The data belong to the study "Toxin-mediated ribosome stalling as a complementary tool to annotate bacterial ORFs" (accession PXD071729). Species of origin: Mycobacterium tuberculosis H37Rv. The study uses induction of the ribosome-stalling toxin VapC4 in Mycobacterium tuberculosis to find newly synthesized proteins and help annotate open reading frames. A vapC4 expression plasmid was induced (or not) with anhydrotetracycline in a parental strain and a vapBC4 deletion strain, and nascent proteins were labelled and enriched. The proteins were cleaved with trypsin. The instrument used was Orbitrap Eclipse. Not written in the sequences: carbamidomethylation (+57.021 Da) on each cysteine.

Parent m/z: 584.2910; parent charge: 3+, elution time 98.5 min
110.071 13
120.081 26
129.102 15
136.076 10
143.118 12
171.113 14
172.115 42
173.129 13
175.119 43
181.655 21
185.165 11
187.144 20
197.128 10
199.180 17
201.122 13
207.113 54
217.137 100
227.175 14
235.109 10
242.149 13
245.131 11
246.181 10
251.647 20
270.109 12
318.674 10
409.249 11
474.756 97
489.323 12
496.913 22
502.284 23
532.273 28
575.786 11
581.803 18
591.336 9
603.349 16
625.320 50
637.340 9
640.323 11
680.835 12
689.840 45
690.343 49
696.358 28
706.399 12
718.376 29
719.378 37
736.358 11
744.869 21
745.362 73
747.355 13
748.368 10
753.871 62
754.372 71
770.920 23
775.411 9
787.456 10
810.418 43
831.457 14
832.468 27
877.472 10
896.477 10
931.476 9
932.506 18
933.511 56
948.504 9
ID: MLQESVDALFDNGRR
Conf.: firm, 99%
Elemental formula: C73H119N23O25S
Calculated mass: 1749.8468 Da
Mass error: +2.5 ppm
Backbone bonds with an ion: 10 of 14
Observed mass: 1749.851 Da
Residues the ladder does not order: L9-D11, N12-R14
Marked peaks: 175.119 y1, 502.284 y4, 251.647 y4++, 877.472 y7, 948.504 y8, 474.756 y8++, 532.273 y9++, 581.803 y10++, 625.320 y11++, 689.840 y12++, 753.871 y13++, 810.418 y14++, 245.131 b2, 747.355 y6-NH3, 931.476 y8-NH3, 680.835 y12-H2O++, 744.869 y13-H2O++, 745.362 y13-NH3++, 217.137 a2, 242.149 LQ internal, 120.081 Imm-F, 690.343 y12++ 13C, 754.372 y13++ 13C
Probable second peptide in the scan: SFTLDDLSLR, 2+, precursor 583.81. Ions: 235.109 b2, 603.349 y5, 718.376 y6, 831.457 y7, 932.506 y8